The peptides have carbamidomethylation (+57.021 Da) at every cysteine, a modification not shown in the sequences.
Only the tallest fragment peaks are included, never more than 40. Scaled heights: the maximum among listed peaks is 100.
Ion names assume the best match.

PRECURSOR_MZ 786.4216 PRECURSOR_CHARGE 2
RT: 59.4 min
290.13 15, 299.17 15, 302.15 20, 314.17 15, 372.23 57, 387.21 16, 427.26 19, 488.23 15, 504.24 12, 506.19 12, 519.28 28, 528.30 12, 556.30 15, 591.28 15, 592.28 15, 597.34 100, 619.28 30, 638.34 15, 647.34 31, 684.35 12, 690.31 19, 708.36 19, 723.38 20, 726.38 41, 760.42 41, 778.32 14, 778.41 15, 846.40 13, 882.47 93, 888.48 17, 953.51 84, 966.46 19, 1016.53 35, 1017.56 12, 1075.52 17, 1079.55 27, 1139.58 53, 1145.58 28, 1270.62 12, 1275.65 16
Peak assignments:
y7: 760.42
y9: 1016.53
y6: 647.34
y5: 519.28
y10: 1145.58
b4: 427.26
y8: 888.48
b3: 314.17
b5: 556.30
b6: 684.35
a5: 528.30
Possible peptides:
- ALELEQQIQSAVDK: 0.99
Chemical formula: C67H114N18O25; Theoretical neutral mass: 1570.8203 Da; Mass error: +5.3 ppm; Intensity explained: 24%; Bond coverage: 7 of 13; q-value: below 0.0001; Precursor neutral mass: 1570.829 Da; Order not fixed by the main ion series: A1-E3, S10-K14
Likely also present: LGMMWAGVEPQPQK, charge 2, m/z 786.39; its peaks: b3 302.15, y3 372.23, y5 597.34, b5 619.28, b6 690.31, y6 726.38, b8 846.40, y8 882.47, y9 953.51, y10 1139.58, y11 1270.62

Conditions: Sample: Adineta vaga. Conditions of this sample: material: whole animal soluble protein extract. Digest: trypsin. MS used: timsTOF Pro.